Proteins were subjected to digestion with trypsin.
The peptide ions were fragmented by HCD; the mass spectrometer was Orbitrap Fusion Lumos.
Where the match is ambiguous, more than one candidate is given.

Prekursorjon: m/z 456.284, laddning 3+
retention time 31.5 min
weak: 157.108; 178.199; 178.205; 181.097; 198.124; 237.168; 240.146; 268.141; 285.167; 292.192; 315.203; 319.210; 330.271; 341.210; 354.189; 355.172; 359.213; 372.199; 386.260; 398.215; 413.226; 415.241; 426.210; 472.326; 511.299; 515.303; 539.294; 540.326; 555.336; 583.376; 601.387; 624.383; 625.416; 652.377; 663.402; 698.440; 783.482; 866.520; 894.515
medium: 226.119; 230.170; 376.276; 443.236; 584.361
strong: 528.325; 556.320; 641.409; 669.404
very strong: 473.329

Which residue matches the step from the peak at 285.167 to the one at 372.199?
A residue mass of 87.032, that of serine (S), matches the observed gap of 87.032.

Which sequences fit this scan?
RQSAILPQPK[TMT6plex]
Conf.: 99%

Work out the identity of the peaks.
198.124 internal PQ-CO, 226.119 internal PQ, 230.170 tag ion, 237.168 y2²⁺, 268.141 b2-NH3, 285.167 b2, 341.210 y4-NH3²⁺, 354.189 b3-H2O, 355.172 b3-NH3, 372.199 b3, 376.276 y1, 415.241 a4, 426.210 b4-NH3, 443.236 b4, 473.329 y2, 528.325 a5, 539.294 b5-NH3, 556.320 b5, 583.376 y3-H2O, 584.361 y3-NH3, 601.387 y3, 641.409 a6, 652.377 b6-NH3, 669.404 b6, 698.440 y4, 866.520 a8, 894.515 b8

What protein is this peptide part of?
Protein SET (Set, Q9EQU5), residues 5 to 14 (other genes whose proteins hold it: 1).

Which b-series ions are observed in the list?
b2, b3, b4, b5, b6 and b8.

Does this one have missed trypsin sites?
1, on the C-terminal side of R1.